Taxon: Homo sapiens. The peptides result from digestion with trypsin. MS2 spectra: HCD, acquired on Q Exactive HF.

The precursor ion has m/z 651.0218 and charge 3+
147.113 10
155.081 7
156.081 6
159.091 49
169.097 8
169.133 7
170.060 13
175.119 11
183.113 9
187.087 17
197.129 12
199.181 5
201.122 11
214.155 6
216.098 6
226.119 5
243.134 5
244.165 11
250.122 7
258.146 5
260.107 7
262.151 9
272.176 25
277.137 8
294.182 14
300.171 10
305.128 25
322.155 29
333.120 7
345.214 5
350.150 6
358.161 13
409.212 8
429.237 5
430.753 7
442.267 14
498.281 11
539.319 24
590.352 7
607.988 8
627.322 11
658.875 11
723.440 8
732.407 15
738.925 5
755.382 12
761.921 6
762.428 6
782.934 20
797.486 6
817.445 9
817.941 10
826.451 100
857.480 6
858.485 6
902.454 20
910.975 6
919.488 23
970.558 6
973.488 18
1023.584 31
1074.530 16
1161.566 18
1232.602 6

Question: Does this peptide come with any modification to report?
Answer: Nope.

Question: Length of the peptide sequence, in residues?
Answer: Peptide length = 16 residues.

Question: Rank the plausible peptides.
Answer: LWSTFHRPELVRPALE [confident, 99%]

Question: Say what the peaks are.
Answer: 159.091 immonium W | 169.097 internal-PA | 243.134 y2-H2O | 272.176 a2 | 300.171 b2 | 429.237 y4 | 590.352 y10++ | 658.875 y11++ | 732.407 y12++ | 761.921 b12++ | 762.428 b12++ iso1 | 782.934 y13++ | 797.486 y7 | 817.445 y14-H2O++ | 817.941 y14-NH3++ | 826.451 y14++ | 910.975 y15-NH3++ | 919.488 y15++ | 1023.584 y9